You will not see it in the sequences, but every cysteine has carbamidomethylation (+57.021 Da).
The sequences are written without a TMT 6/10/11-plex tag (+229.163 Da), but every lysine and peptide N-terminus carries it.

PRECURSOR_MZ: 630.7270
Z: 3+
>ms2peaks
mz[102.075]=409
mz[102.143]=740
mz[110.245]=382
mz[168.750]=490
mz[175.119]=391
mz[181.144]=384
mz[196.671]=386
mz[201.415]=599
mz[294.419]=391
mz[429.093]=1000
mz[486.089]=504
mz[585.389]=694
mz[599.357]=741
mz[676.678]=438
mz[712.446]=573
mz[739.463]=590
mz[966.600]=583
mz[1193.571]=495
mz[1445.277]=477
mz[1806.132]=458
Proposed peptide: ILEPGLNVLIPVLDR
Confidence: 90%
Runners-up: nothing close
Mods: only the fixed ones; Elemental formula: C85[13C]4H153N20[15N]O23; Intensity explained: 33%; Bond coverage: 6 of 14; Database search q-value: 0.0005; Species: Rattus norvegicus; Observed mass: 1889.159 Da; Residues the ladder does not order: I1-E3, P4-G5, L6-N7, V8-L9, P11-D14
Fragment matches: {"599.357": "y5", "585.389": "b3", "739.463": "b5", "966.600": "b7", "712.446": "y6", "175.119": "y1"}

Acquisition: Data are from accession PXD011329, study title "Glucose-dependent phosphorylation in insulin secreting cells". The specimen is from Rattus norvegicus. Peptides were generated by digestion with trypsin. Acquired on LTQ Orbitrap Elite.